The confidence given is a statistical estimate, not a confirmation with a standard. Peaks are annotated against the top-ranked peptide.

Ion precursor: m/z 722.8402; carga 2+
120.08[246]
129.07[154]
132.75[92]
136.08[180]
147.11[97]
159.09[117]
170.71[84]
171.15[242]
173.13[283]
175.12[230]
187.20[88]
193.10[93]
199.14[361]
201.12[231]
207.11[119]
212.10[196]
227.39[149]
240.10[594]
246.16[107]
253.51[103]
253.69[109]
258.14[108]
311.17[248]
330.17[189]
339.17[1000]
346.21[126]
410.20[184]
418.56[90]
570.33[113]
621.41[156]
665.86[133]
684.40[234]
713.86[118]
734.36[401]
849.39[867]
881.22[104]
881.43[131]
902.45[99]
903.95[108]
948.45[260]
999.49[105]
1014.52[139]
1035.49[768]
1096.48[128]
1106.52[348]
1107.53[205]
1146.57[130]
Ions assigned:
175.12	y1 +R
246.16	y2 +A
734.36	y6
849.39	y7 +D
948.45	y8 +V
1035.49	y9 +S
1106.52	y10 +A
240.10	b2 +[Gln->pyro-Glu]-QQ
339.17	b3 +V
410.20	b4 +A
212.10	a2
311.17	a3
258.14	int(VAS)
159.09	W immonium
Sequence: [Gln->pyro-Glu]-QQVASVDSNTWAR
Estimated confidence: fairly high
Modifications: cyclisation to pyroglutamate on the N-terminus; Formula: C61H93N19O22; Calculated monoisotopic mass: 1443.6743 Da; Intensity explained: 52%; Backbone bonds with an ion: 8 of 12; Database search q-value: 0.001; From protein: Fe(3+) dicitrate-binding periplasmic protein FecB (fecB, P15028); Protein's organism: Escherichia coli

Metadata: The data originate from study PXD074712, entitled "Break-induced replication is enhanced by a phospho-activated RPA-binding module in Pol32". Organisms in this study: Escherichia coli and Saccharomyces cerevisiae. The sample: material: recombinant Trx-Pol32 RBM (aa 248-264) fusion protein expressed in E. coli; treatment: in vitro kinase reaction with TAP-tagged Cdc5. Protease used: trypsin. Mass spectrometer Orbitrap Exploris 480, fragmentation HCD.